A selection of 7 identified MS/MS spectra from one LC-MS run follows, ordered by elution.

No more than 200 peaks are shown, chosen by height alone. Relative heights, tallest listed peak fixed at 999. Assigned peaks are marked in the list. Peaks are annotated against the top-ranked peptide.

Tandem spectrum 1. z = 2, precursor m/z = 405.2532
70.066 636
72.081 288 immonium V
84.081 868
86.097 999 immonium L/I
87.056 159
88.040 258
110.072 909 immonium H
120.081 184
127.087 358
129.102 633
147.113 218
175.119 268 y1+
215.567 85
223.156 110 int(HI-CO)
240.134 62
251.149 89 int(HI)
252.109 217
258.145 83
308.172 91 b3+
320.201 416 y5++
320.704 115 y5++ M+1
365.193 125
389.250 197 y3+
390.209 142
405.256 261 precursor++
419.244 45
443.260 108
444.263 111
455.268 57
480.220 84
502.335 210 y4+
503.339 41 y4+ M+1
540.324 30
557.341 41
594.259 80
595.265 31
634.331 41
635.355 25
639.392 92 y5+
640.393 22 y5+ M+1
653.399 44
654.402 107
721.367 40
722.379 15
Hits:
- AVHILTR (90%)
Mass error: -0.1 ppm
Further peaks fit a co-eluting peptide: HNLDNLLQQHKQK (4+, m/z 404.72): y1+ 147.113, b2+ 252.109, b3+ 365.193, b4+ 480.220, y4+ 540.324, b5+ 594.259

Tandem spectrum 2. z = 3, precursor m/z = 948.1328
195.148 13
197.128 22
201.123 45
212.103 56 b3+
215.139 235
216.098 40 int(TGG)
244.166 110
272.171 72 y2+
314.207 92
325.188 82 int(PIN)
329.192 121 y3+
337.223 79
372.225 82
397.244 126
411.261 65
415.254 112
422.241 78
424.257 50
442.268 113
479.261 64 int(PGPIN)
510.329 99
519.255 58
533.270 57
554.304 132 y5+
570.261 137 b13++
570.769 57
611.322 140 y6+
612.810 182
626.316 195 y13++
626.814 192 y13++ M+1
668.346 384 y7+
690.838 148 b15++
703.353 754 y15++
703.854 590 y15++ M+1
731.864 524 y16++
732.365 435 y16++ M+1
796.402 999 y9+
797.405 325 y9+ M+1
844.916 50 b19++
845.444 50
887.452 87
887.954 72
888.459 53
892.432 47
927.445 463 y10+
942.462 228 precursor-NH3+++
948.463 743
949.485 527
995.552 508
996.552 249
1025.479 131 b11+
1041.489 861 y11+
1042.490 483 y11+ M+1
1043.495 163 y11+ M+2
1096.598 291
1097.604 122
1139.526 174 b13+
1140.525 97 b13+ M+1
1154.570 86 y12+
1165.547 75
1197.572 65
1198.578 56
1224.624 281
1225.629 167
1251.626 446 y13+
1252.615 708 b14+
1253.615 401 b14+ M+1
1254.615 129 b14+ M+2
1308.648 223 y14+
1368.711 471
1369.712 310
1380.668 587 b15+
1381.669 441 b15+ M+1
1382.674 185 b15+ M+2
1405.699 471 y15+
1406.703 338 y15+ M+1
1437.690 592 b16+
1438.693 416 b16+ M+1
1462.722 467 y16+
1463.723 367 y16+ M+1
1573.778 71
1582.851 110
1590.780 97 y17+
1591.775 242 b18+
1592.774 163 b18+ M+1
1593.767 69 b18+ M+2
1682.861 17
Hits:
- GPGPSSRGPMTGGIQGPGPINMGAGGPQGPR (99%)
Mass error: +0.1 ppm
Further peaks fit a co-eluting peptide: TLVTLGSQTPVQTQPTPK (2+, m/z 948.53): b2+ 215.139, y2+ 244.166, b3+ 314.207, b4+ 415.254, y4+ 442.268, y9+ 995.552, y10+ 1096.598, y13+ 1368.711, y15+ 1582.851

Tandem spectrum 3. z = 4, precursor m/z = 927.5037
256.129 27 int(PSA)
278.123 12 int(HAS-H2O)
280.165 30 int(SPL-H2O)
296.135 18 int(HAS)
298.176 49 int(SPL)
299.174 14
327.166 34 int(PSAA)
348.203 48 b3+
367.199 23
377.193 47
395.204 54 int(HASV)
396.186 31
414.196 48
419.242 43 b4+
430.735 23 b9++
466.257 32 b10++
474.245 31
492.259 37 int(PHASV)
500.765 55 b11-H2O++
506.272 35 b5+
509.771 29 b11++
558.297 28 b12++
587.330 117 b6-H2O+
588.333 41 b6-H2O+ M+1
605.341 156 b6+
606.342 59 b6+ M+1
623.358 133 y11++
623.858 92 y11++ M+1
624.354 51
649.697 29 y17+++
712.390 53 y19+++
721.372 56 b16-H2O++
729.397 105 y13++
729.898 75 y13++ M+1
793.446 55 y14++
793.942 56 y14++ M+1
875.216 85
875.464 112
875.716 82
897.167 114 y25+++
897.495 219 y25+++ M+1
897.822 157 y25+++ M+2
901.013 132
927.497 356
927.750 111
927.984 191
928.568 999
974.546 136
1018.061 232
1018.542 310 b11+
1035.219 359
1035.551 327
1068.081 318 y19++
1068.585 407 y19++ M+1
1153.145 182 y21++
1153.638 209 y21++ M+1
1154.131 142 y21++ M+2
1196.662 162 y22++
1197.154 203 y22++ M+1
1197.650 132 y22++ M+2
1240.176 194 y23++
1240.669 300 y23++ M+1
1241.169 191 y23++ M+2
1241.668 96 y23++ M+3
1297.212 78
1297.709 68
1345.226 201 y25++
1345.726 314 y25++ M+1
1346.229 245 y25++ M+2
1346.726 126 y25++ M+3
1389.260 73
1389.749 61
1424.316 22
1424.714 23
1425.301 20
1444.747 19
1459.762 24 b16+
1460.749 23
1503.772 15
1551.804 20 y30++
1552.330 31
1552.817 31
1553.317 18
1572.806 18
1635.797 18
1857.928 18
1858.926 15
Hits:
- LPHASVPSAASPLSSGLTSFTLKPDGTRVLPNFVSR (90%)
Mass error: +0.4 ppm

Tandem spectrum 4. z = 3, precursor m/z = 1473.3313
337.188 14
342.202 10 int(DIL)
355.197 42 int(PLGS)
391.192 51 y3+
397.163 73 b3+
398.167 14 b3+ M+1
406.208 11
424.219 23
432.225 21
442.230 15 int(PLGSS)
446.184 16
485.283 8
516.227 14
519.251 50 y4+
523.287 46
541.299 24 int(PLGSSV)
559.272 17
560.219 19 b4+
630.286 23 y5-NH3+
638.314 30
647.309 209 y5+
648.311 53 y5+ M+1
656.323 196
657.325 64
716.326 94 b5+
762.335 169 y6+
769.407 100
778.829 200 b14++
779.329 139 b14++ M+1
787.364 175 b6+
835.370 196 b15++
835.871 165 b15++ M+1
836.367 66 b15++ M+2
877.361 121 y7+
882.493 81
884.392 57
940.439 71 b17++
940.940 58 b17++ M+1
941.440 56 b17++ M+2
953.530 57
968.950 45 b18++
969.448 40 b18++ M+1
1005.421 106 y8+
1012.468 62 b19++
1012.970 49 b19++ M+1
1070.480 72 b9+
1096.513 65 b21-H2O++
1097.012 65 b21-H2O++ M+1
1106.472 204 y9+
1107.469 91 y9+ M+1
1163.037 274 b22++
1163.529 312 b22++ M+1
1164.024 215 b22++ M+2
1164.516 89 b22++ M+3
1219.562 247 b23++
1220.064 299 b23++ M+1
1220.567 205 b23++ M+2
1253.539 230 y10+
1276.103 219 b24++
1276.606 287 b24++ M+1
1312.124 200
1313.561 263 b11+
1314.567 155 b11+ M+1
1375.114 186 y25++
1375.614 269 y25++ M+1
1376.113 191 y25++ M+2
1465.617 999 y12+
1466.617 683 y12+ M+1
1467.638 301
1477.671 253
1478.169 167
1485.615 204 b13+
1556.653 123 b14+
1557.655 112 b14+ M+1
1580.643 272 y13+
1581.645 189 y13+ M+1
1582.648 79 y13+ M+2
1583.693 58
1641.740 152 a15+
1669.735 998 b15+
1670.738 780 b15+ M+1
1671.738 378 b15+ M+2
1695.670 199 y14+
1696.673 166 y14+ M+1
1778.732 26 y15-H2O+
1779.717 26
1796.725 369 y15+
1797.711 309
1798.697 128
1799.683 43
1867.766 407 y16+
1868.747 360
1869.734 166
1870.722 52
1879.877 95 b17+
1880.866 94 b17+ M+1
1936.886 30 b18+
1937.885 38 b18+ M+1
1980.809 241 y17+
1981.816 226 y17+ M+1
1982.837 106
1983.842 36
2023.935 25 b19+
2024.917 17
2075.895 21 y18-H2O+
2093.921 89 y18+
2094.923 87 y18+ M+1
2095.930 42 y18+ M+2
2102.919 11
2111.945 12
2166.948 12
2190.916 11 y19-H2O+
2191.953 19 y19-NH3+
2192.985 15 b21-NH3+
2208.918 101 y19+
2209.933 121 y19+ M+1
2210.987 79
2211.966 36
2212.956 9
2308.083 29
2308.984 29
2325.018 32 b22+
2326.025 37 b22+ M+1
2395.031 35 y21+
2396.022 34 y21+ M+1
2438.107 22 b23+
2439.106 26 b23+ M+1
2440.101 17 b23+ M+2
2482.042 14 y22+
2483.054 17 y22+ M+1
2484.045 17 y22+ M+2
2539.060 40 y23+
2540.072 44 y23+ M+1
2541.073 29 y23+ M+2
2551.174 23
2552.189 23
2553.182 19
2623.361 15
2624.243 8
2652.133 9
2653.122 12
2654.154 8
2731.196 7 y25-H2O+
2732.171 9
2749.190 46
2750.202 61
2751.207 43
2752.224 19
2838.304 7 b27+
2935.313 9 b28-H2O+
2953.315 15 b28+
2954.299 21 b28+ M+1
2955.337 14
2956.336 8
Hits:
- MHQYRAPGEQDGDALPLGSSVDILATDDPDFTQDDQQDTR (99%)
Mass error: +1.0 ppm

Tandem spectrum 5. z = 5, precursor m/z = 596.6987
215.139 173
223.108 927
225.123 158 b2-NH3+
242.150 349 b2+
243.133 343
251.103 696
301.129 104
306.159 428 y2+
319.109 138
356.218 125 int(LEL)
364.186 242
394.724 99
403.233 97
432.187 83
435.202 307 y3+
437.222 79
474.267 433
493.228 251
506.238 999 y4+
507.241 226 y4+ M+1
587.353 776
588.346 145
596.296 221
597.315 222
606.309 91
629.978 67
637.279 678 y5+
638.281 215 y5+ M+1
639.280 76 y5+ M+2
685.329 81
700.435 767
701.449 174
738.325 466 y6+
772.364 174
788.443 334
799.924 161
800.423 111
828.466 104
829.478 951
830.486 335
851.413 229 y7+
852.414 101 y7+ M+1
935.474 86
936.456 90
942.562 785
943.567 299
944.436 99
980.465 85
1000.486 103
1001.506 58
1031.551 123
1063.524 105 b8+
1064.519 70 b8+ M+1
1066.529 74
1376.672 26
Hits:
- LQWLHQQELAEMKHNLELTMAEMR (90%)
Mass error: +0.2 ppm

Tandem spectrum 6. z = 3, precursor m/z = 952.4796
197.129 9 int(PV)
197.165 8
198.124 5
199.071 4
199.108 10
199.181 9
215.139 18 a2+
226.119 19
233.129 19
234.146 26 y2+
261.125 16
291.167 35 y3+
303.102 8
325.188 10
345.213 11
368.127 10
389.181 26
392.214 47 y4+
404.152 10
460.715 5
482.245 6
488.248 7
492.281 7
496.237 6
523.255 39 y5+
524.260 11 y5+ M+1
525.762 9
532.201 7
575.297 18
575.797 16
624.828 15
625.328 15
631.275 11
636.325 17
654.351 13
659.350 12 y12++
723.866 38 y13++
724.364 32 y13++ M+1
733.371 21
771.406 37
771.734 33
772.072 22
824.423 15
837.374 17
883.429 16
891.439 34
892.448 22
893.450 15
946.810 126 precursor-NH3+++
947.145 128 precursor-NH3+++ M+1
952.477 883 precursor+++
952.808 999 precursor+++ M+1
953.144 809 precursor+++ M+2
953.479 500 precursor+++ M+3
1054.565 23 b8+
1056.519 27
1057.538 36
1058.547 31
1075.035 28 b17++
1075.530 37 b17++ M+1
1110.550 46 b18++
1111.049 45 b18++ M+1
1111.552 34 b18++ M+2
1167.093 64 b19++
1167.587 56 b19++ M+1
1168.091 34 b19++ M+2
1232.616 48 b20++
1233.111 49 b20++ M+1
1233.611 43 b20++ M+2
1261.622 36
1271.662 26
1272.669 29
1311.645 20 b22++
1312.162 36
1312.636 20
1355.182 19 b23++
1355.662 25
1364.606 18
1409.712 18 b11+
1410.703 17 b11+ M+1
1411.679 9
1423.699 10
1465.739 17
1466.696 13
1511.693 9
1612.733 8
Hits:
- ELWDRLQIPEEEREPVEAIMTGSK (90%)
Mass error: -0.0 ppm

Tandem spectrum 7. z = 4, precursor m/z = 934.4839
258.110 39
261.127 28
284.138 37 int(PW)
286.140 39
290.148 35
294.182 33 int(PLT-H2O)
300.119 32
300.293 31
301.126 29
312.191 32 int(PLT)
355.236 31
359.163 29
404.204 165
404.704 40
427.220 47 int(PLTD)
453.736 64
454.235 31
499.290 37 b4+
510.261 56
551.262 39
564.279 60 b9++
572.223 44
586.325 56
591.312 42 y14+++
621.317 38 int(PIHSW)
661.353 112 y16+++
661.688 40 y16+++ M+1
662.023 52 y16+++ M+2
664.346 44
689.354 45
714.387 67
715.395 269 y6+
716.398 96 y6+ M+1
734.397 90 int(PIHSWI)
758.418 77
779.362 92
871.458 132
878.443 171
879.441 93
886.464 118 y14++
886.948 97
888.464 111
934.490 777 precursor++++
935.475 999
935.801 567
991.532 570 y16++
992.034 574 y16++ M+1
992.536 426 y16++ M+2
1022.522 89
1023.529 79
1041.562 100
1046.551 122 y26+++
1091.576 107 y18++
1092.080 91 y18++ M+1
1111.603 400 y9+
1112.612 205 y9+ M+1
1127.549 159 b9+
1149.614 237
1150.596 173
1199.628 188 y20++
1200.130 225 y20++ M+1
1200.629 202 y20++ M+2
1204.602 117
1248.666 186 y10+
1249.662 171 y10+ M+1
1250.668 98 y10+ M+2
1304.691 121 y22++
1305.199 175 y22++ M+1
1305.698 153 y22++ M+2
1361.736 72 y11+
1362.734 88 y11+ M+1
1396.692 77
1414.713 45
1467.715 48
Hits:
- LQKEVDNWNPLTDTVPIHSWIHPWLPLMQAR (90%)
Mass error: -3.4 ppm

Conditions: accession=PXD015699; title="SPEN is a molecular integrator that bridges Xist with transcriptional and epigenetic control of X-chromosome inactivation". The biological material was derived from Mus musculus. Sample details: material: nuclear extract; extract: GFP-trap immunoprecipitate. Digest: trypsin. Acquired on Q Exactive HF-X with HCD.